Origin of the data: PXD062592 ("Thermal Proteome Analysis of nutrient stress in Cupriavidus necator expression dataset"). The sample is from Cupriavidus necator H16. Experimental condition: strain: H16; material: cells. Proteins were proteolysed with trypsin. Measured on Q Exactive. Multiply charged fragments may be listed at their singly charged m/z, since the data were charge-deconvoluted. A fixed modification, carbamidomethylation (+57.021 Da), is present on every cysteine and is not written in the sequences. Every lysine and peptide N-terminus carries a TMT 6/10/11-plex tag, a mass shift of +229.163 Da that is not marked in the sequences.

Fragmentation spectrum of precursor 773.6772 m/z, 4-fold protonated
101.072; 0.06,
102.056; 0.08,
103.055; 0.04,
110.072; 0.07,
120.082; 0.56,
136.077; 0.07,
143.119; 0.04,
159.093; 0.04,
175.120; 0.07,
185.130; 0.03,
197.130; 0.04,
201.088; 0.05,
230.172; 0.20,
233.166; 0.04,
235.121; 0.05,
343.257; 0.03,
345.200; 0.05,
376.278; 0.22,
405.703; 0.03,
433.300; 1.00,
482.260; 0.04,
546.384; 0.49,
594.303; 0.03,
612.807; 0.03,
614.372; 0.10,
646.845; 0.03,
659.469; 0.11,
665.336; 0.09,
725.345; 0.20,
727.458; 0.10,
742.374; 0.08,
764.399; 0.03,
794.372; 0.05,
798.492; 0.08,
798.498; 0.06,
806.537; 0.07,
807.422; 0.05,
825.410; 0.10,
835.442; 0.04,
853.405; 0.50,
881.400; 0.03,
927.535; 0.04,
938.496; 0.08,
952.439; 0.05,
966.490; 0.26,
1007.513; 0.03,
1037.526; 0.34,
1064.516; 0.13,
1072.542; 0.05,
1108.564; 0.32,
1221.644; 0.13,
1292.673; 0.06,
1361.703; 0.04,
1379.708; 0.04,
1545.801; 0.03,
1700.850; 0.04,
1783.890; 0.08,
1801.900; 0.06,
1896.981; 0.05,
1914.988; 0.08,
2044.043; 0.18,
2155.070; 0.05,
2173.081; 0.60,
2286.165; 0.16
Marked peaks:
376.278	y1
433.300	y2
546.384	y3
659.469	y4
806.537	y5
345.200	b1
482.260	b2
725.345	b5
853.405	b6
966.490	b7
1037.526	b8
1108.564	b9
1221.644	b10
1292.673	b11
646.845	b11++
1379.708	b12
807.422	b14++
1700.850	b15
1801.900	b16
1914.988	b17
2044.043	b18
2173.081	b19
2286.165	b20
1361.703	b12-H2O
1783.890	b16-H2O
1896.981	b17-H2O
2155.070	b19-H2O
825.410	a6
938.496	a7
185.130	int. IA
235.121	int. PH
101.072	imm Q
102.056	imm E
110.072	imm H
120.082	imm F
230.172	cleaved tag
Proposed peptides:
1. DHGADQIAALASPHSTLEELFLLGK: 0.99
Modifications: only the fixed ones
Calculated monoisotopic mass: 3090.6755 Da
Species: Cupriavidus necator
Measured neutral mass: 3090.680 Da